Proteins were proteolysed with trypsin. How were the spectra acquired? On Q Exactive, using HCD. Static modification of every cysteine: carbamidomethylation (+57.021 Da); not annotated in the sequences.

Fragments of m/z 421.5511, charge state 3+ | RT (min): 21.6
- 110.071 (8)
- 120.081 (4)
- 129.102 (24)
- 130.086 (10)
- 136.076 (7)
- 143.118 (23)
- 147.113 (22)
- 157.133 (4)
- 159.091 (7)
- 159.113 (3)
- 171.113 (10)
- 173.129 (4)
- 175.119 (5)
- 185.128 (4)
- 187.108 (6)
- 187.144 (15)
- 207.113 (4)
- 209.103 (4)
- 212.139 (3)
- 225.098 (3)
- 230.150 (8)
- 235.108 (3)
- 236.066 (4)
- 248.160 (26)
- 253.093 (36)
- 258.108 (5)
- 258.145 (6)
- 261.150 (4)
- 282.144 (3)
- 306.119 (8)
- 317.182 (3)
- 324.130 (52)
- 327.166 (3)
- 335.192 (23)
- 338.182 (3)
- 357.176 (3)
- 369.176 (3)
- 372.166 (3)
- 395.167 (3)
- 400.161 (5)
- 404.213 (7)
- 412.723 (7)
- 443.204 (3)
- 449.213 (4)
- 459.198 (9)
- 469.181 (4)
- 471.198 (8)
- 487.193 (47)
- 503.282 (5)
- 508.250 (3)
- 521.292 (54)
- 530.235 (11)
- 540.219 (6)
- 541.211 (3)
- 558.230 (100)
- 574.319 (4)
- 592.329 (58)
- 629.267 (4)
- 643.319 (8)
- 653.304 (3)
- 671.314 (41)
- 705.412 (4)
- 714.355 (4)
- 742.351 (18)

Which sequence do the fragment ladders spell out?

Precursor (3+) at m/z 421.5511: neutral mass 1261.631 Da.

The y series goes from the C-terminus, and its starting value is water plus a proton (19.018):
y1 147.113: +128.095 = K
y2 248.160: +101.047 = T
y3 335.192: +87.032 = S
y5 521.292: +186.100 = tentatively S + V, order unknown
y6 592.329: +71.037 = A
y7 705.412: +113.083 = L/I
From the end of the y ladder to the whole peptide (MH+): 557.23 = residues left unassigned

b ions: N-terminus first, starting mass one proton (1.007):
b2 253.093: +252.086 = tentatively D + H, order unknown
b3 324.130: +71.037 = A
b4 487.193: +163.063 = Y
b5 558.230: +71.037 = A
b6 671.314: +113.084 = L/I
b7 742.351: +71.037 = A

That gives [gap 252.086]AYALA[gap 186.100]STK; these steps do not settle the rest. I and L are not distinguished.

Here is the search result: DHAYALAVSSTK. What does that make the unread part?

The gap of 252.086 is DH, calculated 252.086.
The gap of 186.100 is VS, calculated 186.100.
Total: 1261.630 Da calculated, 1261.631 Da from the precursor.

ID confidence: 0.99
Matched peaks:
| m/z | ion |
|---|---|
| 147.113 | y1 |
| 248.160 | y2 |
| 335.192 | y3 |
| 521.292 | y5 |
| 261.150 | y5^2+ |
| 592.329 | y6 |
| 705.412 | y7 |
| 253.093 | b2 |
| 324.130 | b3 |
| 487.193 | b4 |
| 558.230 | b5 |
| 671.314 | b6 |
| 742.351 | b7 |
| 508.250 | b10^2+ |
| 129.102 | y1-H2O |
| 130.086 | y1-NH3 |
| 230.150 | y2-H2O |
| 317.182 | y3-H2O |
| 404.213 | y4-H2O |
| 503.282 | y5-H2O |
| 306.119 | b3-H2O |
| 469.181 | b4-H2O |
| 540.219 | b5-H2O |
| 653.304 | b6-H2O |
| 225.098 | a2 |
| 459.198 | a4 |
| 530.235 | a5 |
| 643.319 | a6 |
| 714.355 | a7 |
| 143.118 | internal-AV-CO |
| 157.133 | internal-AL-CO |
| 159.113 | internal-VS-CO |
| 171.113 | internal-AV |
| 185.128 | internal-AL |
| 187.108 | internal-VS |
| 207.113 | internal-AY-CO |
| 209.103 | internal-HA |
| 235.108 | internal-AY |
| 258.145 | internal-AVS |
| 372.166 | internal-HAY |
| 443.204 | internal-HAYA |
| 110.071 | Imm-H |
| 136.076 | Imm-Y |